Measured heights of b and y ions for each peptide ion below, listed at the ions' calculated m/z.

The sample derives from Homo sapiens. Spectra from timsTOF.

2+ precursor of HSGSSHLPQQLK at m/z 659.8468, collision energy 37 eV
(225.098, 56.0) b2,
(388.255, 44.0) y3,
(456.184, 31.0) b5,
(516.314, 38.7) y4,
(593.243, 99.4) b6,
(613.367, 66.7) y5,
(706.327, 83.9) b7,
(726.451, 53.0) y6,
(863.510, 42.8) y7,
(931.438, 35.7) b9,
(1037.574, 25.6) y9,
(1059.497, 5.4) b10,
(1094.595, 19.0) y10,
(1172.581, 24.4) b11,
(1181.627, 100.0) y11

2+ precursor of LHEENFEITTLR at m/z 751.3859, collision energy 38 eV
(251.150, 100.0) b2,
(380.193, 41.2) b3,
(490.298, 27.9) y4,
(509.235, 23.6) b4,
(603.382, 46.1) y5,
(623.278, 25.5) b5,
(732.425, 42.4) y6,
(770.347, 40.0) b6,
(879.493, 26.7) y7,
(899.389, 27.3) b7,
(993.536, 66.1) y8,
(1012.473, 31.5) b8,
(1122.579, 18.2) y9,
(1251.622, 68.5) y10

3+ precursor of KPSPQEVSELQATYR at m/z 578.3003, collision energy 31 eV
(313.187, 60.9) b3,
(338.182, 43.0) y2,
(427.224, 83.4) b8^2+,
(439.230, 53.7) y3,
(510.267, 38.4) y4,
(638.326, 100.0) y5,
(667.341, 92.7) b6,
(751.410, 34.4) y6,
(880.452, 19.2) y7,
(967.484, 13.2) y8,
(982.484, 42.4) b9

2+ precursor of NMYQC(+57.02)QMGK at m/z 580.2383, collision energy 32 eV
(409.154, 68.8) b3,
(463.233, 79.2) y4,
(623.264, 88.3) y5,
(751.323, 70.1) y6,
(914.386, 100.0) y7

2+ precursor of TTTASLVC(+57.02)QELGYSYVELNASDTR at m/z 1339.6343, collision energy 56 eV
(175.119, 43.8) y1,
(304.150, 57.7) b3,
(478.226, 45.4) y4,
(549.263, 100.0) y5,
(663.306, 50.8) y6,
(674.372, 43.1) b7,
(776.390, 40.0) y7,
(834.403, 17.7) b8,
(905.432, 59.2) y8,
(1004.501, 14.6) y9,
(1091.504, 30.0) b10,
(1204.588, 30.0) b11,
(1254.596, 33.8) y11,
(1261.609, 16.9) b12,
(1474.681, 25.4) y13

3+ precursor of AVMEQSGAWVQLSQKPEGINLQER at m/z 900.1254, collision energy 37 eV
(431.196, 60.6) b4,
(528.278, 82.7) y9^2+,
(592.325, 86.5) y10^2+,
(646.286, 100.0) b6,
(659.347, 59.6) y5,
(699.870, 84.6) y12^2+,
(774.345, 63.5) b8,
(820.442, 59.6) y14^2+,
(869.976, 49.0) y15^2+,
(960.424, 71.1) b9,
(998.534, 21.2) y17^2+,
(1027.045, 32.7) y18^2+,
(1059.493, 72.1) b10,
(1070.561, 80.8) y19^2+,
(1134.590, 47.1) y20^2+,
(1199.111, 52.9) y21^2+,
(1264.632, 90.4) y22^2+

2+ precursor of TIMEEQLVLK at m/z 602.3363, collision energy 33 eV
(260.197, 63.2) y2,
(346.180, 33.6) b3,
(359.265, 40.0) y3,
(472.349, 59.2) y4,
(600.408, 46.4) y5,
(729.451, 7.2) y6,
(845.407, 61.6) b7,
(858.493, 89.6) y7,
(989.534, 100.0) y8

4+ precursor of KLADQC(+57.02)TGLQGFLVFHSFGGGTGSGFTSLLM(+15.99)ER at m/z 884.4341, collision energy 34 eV
(304.162, 15.9) y2,
(339.186, 48.4) y5^2+,
(433.226, 45.2) y7^2+,
(451.197, 53.0) y3,
(494.250, 41.0) b9^2+,
(506.760, 36.4) y8^2+,
(558.279, 38.2) b10^2+,
(564.281, 34.3) y4,
(586.790, 52.3) b11^2+,
(607.298, 29.3) y11^2+,
(657.822, 57.2) y12^2+,
(660.324, 46.7) b12^2+,
(677.365, 34.6) y5,
(716.866, 18.0) b13^2+,
(743.354, 29.7) y15^2+,
(764.397, 100.0) y6,
(766.401, 28.6) b14^2+,
(817.387, 34.6) b7,
(839.935, 27.9) b15^2+,
(865.445, 69.6) y7,
(874.409, 11.0) b8,
(908.464, 29.0) b16^2+,
(951.980, 22.6) b17^2+,
(987.493, 14.5) b9,
(1012.513, 3.2) y8,
(1025.514, 9.5) b18^2+,
(1069.535, 14.8) y9,
(1082.536, 23.7) b20^2+,
(1108.544, 11.7) y21^2+,
(1111.047, 26.1) b21^2+,
(1115.551, 12.4) b10,
(1156.567, 10.2) y10,
(1161.570, 21.6) b22^2+,
(1210.589, 12.0) y23^2+,
(1213.588, 25.1) y11,
(1233.597, 29.3) b24^2+,
(1262.108, 17.0) b25^2+,
(1314.636, 18.4) y12,
(1319.641, 19.4) b12,
(1335.642, 14.1) b26^2+